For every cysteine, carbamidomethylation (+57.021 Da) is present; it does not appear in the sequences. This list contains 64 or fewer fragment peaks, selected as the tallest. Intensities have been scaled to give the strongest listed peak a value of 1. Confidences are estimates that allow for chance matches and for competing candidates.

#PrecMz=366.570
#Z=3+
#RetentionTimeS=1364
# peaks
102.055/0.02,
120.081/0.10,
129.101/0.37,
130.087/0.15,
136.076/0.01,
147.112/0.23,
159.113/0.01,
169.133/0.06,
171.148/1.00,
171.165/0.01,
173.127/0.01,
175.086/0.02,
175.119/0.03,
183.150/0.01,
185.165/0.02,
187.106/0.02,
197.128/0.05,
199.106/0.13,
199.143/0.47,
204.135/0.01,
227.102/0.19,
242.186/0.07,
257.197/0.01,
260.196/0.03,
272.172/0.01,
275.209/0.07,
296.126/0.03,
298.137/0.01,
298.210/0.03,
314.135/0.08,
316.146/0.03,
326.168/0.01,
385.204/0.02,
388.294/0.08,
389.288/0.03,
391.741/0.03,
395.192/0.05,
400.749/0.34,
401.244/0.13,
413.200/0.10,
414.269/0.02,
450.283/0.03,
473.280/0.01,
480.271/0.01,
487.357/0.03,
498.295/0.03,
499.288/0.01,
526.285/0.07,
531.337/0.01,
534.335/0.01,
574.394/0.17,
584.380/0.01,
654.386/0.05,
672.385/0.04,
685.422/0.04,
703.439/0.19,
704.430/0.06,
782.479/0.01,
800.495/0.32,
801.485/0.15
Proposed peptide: VVVPESVLKK
Confidence: 99%
Modified residues: none
Formula: C51H92N12O14
Monoisotopic mass: 1096.6856 Da
Share of listed intensity explained: 77%
Matched peaks: imm. E = 102.055 | y_1-18 = 129.101 | y_1-17 = 130.087 | y_1 = 147.112 | internal VP-28 = 169.133 | a_2 = 171.148 | internal VP = 197.128 | b_2 = 199.143 | internal PE = 227.102 | internal LK = 242.186 | y_2-18 = 257.197 | y_2 = 275.209 | internal PES-18 = 296.126 | b_3 = 298.210 | internal PES = 314.135 | y_3 = 388.294 | y_7-18(2+) = 391.741 | y_7(2+) = 400.749 | y_8(2+) = 450.283 | y_4 = 487.357 | y_5 = 574.394 | internal PESVLK = 654.386 | y_6-18 = 685.422 | y_6 = 703.439 | y_7-18 = 782.479 | y_7 = 800.495

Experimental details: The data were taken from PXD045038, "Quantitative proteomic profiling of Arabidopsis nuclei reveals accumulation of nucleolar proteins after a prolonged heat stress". The sample was prepared from Arabidopsis thaliana. The proteins underwent trypsin digestion. The instrument was Q Exactive Plus.